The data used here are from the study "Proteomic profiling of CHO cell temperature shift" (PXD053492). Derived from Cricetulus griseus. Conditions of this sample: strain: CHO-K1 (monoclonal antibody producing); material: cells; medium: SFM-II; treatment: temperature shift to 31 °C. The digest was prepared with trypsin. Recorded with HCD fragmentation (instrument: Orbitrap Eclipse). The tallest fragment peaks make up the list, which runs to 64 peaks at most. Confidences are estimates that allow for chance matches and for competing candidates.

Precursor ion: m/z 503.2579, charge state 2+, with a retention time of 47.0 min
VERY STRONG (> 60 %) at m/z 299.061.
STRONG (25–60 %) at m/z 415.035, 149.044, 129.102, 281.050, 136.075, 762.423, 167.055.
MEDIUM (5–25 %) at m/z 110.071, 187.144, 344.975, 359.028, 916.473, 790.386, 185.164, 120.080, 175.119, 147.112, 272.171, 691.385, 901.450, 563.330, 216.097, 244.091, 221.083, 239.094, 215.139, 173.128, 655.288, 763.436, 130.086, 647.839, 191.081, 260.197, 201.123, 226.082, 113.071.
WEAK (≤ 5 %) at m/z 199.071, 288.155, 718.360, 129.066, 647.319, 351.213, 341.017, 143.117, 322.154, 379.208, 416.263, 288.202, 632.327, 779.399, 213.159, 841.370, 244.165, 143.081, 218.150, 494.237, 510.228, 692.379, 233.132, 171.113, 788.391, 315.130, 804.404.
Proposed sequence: NEAQFQIR
Probability: 0.90
Lower-ranked matches: none close
Modifications: none
Calculated mass: 1004.5039 Da
Intensity explained: 15%
Cleavages seen: 6 of 7
Peptide ends: one end was not made by the enzyme
Order not shown by the fragments: N1-E2
Interpreted peaks: imm F = 120.080 | y1 = 175.119 | a2 = 216.097 | b2-H2O = 226.082 | b2 = 244.091 | y2 = 288.202 | b3 = 315.130 | y3 = 416.263 | y4 = 563.330 | y5 = 691.385 | y6 = 762.423